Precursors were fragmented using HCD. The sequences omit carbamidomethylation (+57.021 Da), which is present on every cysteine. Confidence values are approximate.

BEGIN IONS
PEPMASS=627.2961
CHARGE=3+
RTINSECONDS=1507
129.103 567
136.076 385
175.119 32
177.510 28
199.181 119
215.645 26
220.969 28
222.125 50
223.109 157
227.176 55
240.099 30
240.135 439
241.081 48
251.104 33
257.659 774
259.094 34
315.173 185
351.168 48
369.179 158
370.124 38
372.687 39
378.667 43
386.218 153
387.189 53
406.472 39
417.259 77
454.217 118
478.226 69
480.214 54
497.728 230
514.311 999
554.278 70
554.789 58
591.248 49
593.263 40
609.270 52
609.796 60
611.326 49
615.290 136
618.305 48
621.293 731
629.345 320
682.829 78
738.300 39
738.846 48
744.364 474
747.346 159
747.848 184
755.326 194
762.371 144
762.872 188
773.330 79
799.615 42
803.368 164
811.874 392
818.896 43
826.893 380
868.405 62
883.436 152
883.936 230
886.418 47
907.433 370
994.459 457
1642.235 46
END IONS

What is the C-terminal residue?
Lysine, K.

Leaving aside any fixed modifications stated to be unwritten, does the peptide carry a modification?
No.

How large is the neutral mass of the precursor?
Subtract 1.00728 from the m/z and multiply the result by 3: 1878.866 Da.

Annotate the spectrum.
129.103 = y1-18 | 136.076 = Imm-Y | 223.109 = internal-SY-28 | 240.135 = b2-18 | 241.081 = internal-EE-18 | 251.104 = internal-SY | 257.659 = y4^2 | 259.094 = internal-EE | 315.173 = y5^2 | 369.179 = b3-18 | 372.687 = y6^2 | 387.189 = b3 | 417.259 = y3 | 454.217 = y7^2 | 478.226 = b8-18^2 | 497.728 = y8^2 | 514.311 = y4 | 554.278 = y9^2 | 609.796 = y10-17^2 | 611.326 = y5-18 | 618.305 = y10^2 | 621.293 = precursor-18^3 | 629.345 = y5 | 682.829 = y11^2 | 738.846 = y12-17^2 | 744.364 = y6 | 747.346 = y12^2 | 747.848 = y12^2 M+1 | 755.326 = b6-18 | 773.330 = b6 | 803.368 = y13-17^2 | 811.874 = y13^2 | 868.405 = b7-18 | 886.418 = b7 | 907.433 = y7 | 994.459 = y8

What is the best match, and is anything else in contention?
1. EKEEEQLSYDDPNRK - 0.99

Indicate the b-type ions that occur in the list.
b3, b6 and b7.